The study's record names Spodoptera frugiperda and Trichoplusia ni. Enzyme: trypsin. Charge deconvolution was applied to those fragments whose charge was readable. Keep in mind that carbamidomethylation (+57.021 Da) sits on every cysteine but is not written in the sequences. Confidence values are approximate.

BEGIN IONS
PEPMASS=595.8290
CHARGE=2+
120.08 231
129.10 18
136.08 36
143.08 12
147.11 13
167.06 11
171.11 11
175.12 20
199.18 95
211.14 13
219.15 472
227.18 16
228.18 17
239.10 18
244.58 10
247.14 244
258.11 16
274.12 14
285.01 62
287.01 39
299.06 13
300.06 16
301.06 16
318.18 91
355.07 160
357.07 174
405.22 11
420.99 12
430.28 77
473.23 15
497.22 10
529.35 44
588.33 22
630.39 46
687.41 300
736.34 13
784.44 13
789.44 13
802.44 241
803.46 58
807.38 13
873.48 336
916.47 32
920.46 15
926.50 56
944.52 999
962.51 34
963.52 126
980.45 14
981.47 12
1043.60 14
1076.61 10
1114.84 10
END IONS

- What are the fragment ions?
  175.12 (y1); 430.28 (y4); 529.35 (y5); 630.39 (y6); 687.41 (y7); 802.44 (y8); 873.48 (y9); 944.52 (y10); 247.14 (b2); 318.18 (b3); 784.44 (y8-18); 926.50 (y10-18); 219.15 (a2); 143.08 (AA internal); 171.11 (VA internal); 258.11 (AAD internal); 120.08 (Imm-F)

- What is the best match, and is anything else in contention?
  FVAADGTVGVVR, very strong, 99%

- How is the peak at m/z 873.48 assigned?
  m/z 873.48: y9, the last 9 residues (ADGTVGVVR), charge 1+.